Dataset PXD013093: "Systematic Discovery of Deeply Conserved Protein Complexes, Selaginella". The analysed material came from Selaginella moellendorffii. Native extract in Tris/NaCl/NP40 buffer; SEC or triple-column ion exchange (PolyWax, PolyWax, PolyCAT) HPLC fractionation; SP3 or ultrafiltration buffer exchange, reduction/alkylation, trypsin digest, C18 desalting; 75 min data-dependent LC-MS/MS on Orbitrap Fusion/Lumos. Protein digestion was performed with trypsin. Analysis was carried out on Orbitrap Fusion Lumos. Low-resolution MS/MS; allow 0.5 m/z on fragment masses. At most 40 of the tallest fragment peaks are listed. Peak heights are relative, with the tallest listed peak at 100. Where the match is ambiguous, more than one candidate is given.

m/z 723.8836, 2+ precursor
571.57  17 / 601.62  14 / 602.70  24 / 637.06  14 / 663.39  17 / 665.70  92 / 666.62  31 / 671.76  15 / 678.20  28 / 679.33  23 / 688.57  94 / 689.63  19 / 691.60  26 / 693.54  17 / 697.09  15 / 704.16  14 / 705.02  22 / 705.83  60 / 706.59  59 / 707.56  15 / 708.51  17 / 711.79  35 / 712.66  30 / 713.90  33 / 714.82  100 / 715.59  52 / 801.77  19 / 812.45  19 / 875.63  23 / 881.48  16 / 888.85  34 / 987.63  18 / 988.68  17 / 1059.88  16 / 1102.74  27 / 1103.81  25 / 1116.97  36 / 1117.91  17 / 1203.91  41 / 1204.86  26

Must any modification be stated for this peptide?
No, there is none to report.

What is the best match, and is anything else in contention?
NESGGNSISTLVIR - 0.99

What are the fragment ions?
y5 601.62
y12²⁺ 602.70
y6 688.57
y6+i 689.63
parent-H2O²⁺ 714.82
y7 801.77
y8 888.85
y10 1059.88
y11 1116.97
y11+i 1117.91
y12 1203.91
y12+i 1204.86

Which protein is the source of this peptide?
CCT-theta (SELMODRAFT_143104, D8R0W3), residues 367 to 380.